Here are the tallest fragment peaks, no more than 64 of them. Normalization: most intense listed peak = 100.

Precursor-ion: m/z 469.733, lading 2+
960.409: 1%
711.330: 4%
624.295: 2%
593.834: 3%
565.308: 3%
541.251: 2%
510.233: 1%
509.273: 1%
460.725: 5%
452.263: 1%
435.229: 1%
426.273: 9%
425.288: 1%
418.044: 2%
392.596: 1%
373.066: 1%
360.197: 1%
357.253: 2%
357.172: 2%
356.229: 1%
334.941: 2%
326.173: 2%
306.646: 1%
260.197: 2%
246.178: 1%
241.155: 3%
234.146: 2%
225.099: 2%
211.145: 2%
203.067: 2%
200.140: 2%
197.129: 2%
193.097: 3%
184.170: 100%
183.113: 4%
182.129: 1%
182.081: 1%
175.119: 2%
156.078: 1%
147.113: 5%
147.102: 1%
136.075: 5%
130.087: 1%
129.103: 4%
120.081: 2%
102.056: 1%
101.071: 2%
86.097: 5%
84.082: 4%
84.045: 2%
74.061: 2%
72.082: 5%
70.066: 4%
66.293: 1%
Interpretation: QVSDFQSK (confidence 90%)
PTMs: none; Calculated mass: 937.4505 Da; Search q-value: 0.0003; Protein match: Altered inheritance of mitochondria protein 9, mitochondrial (AIM9, P40053); Residues: 255-262; Neutral mass: 937.451 Da; Order taken from the database: Q1-V2, F5-Q6
Explained peaks: 72.082 V immonium; 84.045 Q-NH3 immonium; 84.082 K-NH3 immonium; 101.071 a1; 120.081 F immonium; 129.103 y1-H2O; 130.087 y1-NH3; 147.113 y1; 200.140 a2; 234.146 y2; 460.725 precursor-H2O++; 509.273 y4; 624.295 y5; 711.330 y6

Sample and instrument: Sample organism: Saccharomyces cerevisiae. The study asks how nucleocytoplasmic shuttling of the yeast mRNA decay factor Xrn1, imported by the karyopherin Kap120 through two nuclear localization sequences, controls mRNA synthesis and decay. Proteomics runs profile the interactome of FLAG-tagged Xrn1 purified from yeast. The protease used was trypsin. Tandem mass spectra were obtained on Q Exactive by means of HCD fragmentation.